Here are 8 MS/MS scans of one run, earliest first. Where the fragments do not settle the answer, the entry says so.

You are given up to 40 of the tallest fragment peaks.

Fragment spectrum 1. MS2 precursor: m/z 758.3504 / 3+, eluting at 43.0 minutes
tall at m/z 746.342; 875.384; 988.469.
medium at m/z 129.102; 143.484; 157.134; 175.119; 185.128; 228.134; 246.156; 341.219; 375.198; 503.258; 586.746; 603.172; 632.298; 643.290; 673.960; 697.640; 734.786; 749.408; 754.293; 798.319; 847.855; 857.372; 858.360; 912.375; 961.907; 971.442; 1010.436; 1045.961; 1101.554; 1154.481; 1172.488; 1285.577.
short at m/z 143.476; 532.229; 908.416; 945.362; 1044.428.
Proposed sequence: VQLT[Dehydrated]QM[Oxidation]DDDQLLENEQEAR - speculative; alternatively VQLTQM[Oxidation]D[Dehydrated]DDQLLENEQEAR - speculative; alternatively VQLTQM[Oxidation]DD[Dehydrated]DQLLENEQEAR - speculative; alternatively VQLTQM[Oxidation]DDD[Dehydrated]QLLENEQEAR - speculative
The peaks do not settle the modification site.
Protein's organism: Caenorhabditis elegans
What each peak is under the best match:
ion	m/z
y7+	875.384
y8+	988.469
y6+	746.342
b10+	1172.488
b2+	228.134
b8-NH3+	912.375
y7-NH3+	858.360
b11+	1285.577
y4+	503.258
y1+	175.119
y9+	1101.554
y7-H2O+	857.372
b3+	341.219
y2+	246.156
y5+	632.298
y8-NH3+	971.442
b10-H2O+	1154.481
y3+	375.198
b9+	1044.428

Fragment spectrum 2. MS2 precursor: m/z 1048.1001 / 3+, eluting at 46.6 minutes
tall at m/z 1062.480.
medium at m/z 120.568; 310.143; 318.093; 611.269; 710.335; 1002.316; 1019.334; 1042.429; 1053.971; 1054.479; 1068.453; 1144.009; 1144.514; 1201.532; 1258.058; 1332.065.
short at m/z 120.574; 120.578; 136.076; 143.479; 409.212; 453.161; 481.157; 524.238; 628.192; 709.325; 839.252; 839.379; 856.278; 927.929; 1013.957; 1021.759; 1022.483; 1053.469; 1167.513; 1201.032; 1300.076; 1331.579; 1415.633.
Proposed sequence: SDDYM[Oxidation]NNYPGDRPADFTVNDEVSDVM[Dioxidation]K - good
Modified residues: oxidation on M5 and dioxidation on M26
Precursor error: -1.0 ppm
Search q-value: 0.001
Protein's organism: Caenorhabditis elegans
Stretches of unproven order: S1-D3, G10-D11, R12-D15, F16-T17, N19-D20, M26-K27
What each peak is:
ion	m/z
y19++	1062.480
y20++ iso1	1144.514
y19-NH3++ iso1	1054.479
y22++	1258.058
y9+	1068.453
y20++	1144.009
b8+	1019.334
b3+	318.093
y5+	611.269
y21++ iso1	1201.532
y19-NH3++	1053.971
y2+	310.143
y6+	710.335
precursor-NH3+++	1042.429
b8-NH3+	1002.316
y23++	1331.579
y12+	1415.633
y3+	409.212
b5+	628.192
y16++	927.929
b7-NH3+	839.252
y10+	1167.513
y7+	839.379
y21++	1201.032
y19-H2O++	1053.469
y18++	1013.957
Imm-Y	136.076
a4+	453.161
b4+	481.157
b7+	856.278
y4+	524.238

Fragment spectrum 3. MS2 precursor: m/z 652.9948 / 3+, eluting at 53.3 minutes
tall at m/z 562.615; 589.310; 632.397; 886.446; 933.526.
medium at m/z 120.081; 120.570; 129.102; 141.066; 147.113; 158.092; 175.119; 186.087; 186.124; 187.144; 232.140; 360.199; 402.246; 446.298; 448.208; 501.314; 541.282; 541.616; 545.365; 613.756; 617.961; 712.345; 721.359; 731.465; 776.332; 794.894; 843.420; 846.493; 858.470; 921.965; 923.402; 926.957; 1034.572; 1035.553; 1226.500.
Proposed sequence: NADD[Carbamidomethyl]RFFTSDVSVSLVK - speculative; alternatively NAD[Carbamidomethyl]DRFFTSDVSVSLVK - speculative
The peaks do not settle the modification site.
What each peak is under the best match:
ion	m/z
y15++	886.446
y6+	632.397
y9+	933.526
a2+	158.092
Imm-F	120.081
y8+	846.493
y10+	1034.572
y7+	731.465
y16++	921.965
b7+	923.402
b2+	186.087
y4+	446.298
b10+	1226.500
y1+	147.113
b6+	776.332
y1-H2O+	129.102
b10++	613.756
y5+	545.365

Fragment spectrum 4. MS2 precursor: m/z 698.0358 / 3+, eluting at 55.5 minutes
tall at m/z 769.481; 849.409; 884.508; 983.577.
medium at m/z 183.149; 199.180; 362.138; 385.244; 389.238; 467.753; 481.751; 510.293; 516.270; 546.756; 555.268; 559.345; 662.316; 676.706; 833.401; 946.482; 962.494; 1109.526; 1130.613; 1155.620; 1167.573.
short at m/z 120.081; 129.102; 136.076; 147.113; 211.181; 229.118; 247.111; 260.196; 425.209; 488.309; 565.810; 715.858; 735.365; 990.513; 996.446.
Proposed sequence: IDGK[Carbamidomethyl]TYNIM[Oxidation]VDPIAVEIK - fair
What each peak is:
ion	m/z
y7+	769.481
y8+	884.508
b7+	849.409
y9+	983.577
b8+	962.494
y7++	385.244
y10+	1130.613
y5+	559.345
precursor-CH4SO+++	676.706
b9++	555.268
b8++	481.751
internal M[Oxidation]VD	362.138
y3+	389.238
b11++	662.316
b9-NH3++	546.756
b9+	1109.526
internal PIAVE	510.293
y4+	488.309
y1+	147.113
y1-H2O+	129.102
y2+	260.196
b2+	229.118
y10++	565.810
Imm-Y	136.076
internal M[Oxidation]V	247.111
b7++	425.209
b6+	735.365

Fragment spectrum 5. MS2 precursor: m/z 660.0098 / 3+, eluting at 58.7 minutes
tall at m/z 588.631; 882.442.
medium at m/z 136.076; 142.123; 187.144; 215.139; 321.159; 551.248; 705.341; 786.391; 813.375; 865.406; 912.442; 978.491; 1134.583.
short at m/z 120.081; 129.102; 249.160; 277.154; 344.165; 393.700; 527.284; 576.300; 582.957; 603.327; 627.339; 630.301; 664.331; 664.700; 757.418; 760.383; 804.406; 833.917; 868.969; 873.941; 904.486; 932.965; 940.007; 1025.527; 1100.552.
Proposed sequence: PFTFHGVISNITEMKEK - fair
What each peak is:
ion	m/z
b7+	786.391
Imm-F	120.081
b6++	344.165
b7++	393.700
y1-H2O+	129.102
b10+	1100.552
b5+	630.301
y5+	664.331

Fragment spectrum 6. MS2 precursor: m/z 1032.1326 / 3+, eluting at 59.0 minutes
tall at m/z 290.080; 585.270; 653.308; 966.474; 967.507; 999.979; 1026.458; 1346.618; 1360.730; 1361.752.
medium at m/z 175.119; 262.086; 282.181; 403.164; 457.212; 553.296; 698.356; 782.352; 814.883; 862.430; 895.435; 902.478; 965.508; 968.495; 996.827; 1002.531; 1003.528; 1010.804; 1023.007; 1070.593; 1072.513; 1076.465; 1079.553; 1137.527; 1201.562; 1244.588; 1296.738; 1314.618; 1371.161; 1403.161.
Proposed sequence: C[Carbamidomethyl]EIGMLTDGDRDVLNSTENM[Dioxidation]LLGAYM[Oxidation]K - speculative; alternatively C[Carbamidomethyl]EIGM[Oxidation]LTDGDRDVLNSTENMLLGAYM[Dioxidation]K - speculative; alternatively C[Carbamidomethyl]EIGM[Oxidation]LTDGDRDVLNSTENM[Dioxidation]LLGAYMK - speculative
The peaks do not settle the modification site.
What each peak is under the best match:
ion	m/z
b2+	290.080
y24++	1346.618
y5+	585.270
precursor-NH3+++	1026.458
a2+	262.086
b3+	403.164
precursor-CH4SO+++	1010.804
y24-CH4SO++	1314.618
y25++	1403.161
y6+	698.356
y3+	457.212
y25-CH4SO++	1371.161

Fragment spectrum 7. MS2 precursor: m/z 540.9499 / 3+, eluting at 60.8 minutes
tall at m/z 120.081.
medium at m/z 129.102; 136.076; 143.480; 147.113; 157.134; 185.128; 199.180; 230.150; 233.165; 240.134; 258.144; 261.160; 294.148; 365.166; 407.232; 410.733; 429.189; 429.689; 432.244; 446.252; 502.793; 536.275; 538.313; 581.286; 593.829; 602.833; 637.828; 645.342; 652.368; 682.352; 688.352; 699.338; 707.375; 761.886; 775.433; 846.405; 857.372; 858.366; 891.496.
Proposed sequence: [Carbamidomethyl]-SIEKLFFYEIM[Oxidation]K - fair
What each peak is:
ion	m/z
Imm-F	120.081
a2+	230.150
y5+	699.338
y10++	682.352
y4+	536.275
y6+	846.405
y1-H2O+	129.102
Imm-Y	136.076
b2-H2O+	240.134
b6+	775.433
y3+	407.232
b2+	258.144
y2+	294.148
y1+	147.113

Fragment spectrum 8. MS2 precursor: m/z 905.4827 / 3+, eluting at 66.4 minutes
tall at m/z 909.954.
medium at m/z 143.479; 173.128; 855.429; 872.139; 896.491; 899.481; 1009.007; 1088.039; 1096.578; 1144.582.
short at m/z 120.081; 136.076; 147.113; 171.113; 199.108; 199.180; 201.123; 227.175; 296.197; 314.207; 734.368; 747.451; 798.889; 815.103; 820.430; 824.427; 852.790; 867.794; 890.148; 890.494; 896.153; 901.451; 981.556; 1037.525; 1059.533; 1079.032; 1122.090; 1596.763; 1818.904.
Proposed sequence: IISILGTPTKLENEQDAYSHPLFK - tentative
What each peak is:
ion	m/z
y15++	909.954
precursor-H2O+++	899.481
y19++	1088.039
y17++	1009.007
y20++	1144.582
internal IS-CO	173.128
internal TP	199.108
b3-H2O+	296.197
a2+	199.180
Imm-F	120.081
b2+	227.175
b3+	314.207
y19-H2O++	1079.032
y18++	1059.533
internal IS	201.123
Imm-Y	136.076
y15+	1818.904
y23+++	867.794
internal LG	171.113
y1+	147.113

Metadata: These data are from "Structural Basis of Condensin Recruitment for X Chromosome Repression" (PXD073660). Organism(s): Caenorhabditis elegans. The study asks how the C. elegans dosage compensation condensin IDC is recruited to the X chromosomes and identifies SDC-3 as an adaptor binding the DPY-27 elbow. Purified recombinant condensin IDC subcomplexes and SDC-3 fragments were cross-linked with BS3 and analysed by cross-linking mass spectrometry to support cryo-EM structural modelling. Recorded for this sample: treatment: BS3 cross-linking; dose: 0.5 mM BS3; extract: in-gel trypsin digest of cross-linked bands. For digestion, trypsin was used. MS instrument: Orbitrap Ascend.